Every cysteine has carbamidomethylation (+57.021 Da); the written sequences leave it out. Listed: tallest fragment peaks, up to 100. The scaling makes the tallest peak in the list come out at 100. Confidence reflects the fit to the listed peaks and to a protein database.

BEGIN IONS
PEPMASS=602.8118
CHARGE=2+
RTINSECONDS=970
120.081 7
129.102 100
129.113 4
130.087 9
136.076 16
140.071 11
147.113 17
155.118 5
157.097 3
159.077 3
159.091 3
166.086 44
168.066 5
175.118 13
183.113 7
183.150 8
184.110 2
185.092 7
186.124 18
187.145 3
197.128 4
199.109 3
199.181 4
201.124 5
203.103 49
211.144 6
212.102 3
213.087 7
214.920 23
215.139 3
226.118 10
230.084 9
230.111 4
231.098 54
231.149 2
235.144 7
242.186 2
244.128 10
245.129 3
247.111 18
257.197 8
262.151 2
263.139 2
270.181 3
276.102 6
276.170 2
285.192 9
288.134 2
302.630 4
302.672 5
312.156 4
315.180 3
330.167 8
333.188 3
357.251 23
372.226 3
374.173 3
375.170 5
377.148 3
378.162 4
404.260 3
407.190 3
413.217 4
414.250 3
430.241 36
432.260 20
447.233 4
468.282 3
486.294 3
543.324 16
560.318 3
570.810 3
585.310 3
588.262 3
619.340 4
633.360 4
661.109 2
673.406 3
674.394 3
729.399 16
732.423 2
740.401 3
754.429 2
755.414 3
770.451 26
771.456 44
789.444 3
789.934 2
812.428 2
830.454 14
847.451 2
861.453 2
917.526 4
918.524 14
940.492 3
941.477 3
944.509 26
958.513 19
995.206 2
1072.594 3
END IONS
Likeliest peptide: VM(+15.99)QTWLPASR 99%
Monoisotopic mass: 1203.6070 Da
Bond coverage: 8 of 9
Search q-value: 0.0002
Precursor neutral mass: 1203.609 Da
Assignments:
430.241	y4
958.513	y8
247.111	b2
729.399	y6
543.324	y5
830.454	y7
175.118	y1
183.113	b2-CH4SO
375.170	b3
413.217	y4-NH3
129.113	R immonium
941.477	y8-NH3
159.091	W immonium
570.810	precursor-CH4SO^2
315.180	y3-H2O
940.492	y8-H2O
333.188	y3
262.151	y2
Another precursor seems to contribute: TEVYDKKPDVFEPLK [z=3] - y1 147.113, b2 231.098, b3 330.167, y3 357.251, y4 486.294, y5 633.360, y7 847.451, y8 944.509

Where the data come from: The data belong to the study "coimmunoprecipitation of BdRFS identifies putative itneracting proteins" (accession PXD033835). Derived from Brachypodium distachyon. Co-IP eluates run briefly on 12.5% SDS-PAGE, excised as single band, reduced, alkylated, in-gel trypsin digested; nanoLC on C18 PepMap 25 cm, 30 min gradient; Q Exactive HF-X top-15 DDA with HCD. Sample conditions: material: leaf; health: healthy; extract: co-immunoprecipitation eluate, in-gel trypsin digest. The enzyme used for digestion was trypsin. The fragmentation method was HCD.